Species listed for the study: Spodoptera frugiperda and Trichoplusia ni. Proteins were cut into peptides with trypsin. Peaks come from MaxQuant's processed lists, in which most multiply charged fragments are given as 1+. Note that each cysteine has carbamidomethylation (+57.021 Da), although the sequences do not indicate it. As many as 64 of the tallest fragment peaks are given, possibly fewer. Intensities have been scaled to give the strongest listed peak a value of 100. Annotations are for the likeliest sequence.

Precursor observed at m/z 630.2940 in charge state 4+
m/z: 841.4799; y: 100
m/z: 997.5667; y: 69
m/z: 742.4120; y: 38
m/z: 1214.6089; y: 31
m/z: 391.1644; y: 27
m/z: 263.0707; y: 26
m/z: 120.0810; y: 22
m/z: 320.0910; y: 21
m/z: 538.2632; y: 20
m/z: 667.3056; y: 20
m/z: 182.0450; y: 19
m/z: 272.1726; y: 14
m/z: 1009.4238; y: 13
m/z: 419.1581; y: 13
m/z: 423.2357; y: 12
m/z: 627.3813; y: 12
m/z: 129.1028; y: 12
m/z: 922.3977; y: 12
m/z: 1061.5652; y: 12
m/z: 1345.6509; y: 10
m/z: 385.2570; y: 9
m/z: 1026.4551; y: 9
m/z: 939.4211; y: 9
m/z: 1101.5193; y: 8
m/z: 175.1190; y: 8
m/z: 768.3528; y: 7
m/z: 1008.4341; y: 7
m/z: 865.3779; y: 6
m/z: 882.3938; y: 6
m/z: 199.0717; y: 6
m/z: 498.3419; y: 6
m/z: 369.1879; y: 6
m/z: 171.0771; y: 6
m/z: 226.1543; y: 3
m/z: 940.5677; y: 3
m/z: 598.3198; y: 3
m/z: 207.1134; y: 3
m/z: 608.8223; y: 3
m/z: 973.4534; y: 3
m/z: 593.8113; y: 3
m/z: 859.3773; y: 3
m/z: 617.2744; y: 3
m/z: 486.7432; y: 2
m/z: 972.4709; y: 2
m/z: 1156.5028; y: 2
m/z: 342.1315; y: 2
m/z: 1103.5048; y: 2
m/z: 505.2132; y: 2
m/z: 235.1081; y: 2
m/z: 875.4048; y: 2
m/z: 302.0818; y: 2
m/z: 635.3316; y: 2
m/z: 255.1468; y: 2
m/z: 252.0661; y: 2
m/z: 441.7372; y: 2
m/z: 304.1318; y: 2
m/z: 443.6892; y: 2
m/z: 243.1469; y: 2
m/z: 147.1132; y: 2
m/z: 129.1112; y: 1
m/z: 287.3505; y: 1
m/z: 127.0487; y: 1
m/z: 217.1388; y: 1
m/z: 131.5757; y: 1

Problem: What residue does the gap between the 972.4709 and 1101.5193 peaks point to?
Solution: The gap equals 129.0484 and corresponds to glutamate (E), which has a residue mass of 129.0426.

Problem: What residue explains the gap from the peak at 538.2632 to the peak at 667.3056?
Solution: With a residue mass of 129.0426, glutamate (E) matches the gap of 129.0424.

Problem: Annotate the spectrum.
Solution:
120.08  imm. F
175.12  y1
243.15  b2
342.13  internal PED
423.24  y3
486.74  b8^2
505.21  y9-NH3^2
538.26  y4
667.31  y5
768.35  y6
865.38  y7-NH3
882.39  y7
922.40  y8-NH3
939.42  y8
972.47  b8
1008.43  y9-H2O
1009.42  y9-NH3
1026.46  y9
1101.52  b9
1156.50  y10-NH3
1214.61  b10
1345.65  b11

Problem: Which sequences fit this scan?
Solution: KNPKPEDYELMFSGNTEDTFR - secure, 99%

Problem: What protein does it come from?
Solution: U3 small nucleolar RNA-associated protein 25 homolog (LOC118275546, A0A9R0DE05, Spodoptera frugiperda), residues 397 to 417; the same sequence is also encoded elsewhere (other genes: 2).

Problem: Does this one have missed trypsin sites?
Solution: 1 left uncut: after K1.

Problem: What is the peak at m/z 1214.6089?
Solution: The ion b10 accounts for m/z 1214.6089: the first 10 residues (KNPKPEDYEL), charge 1+.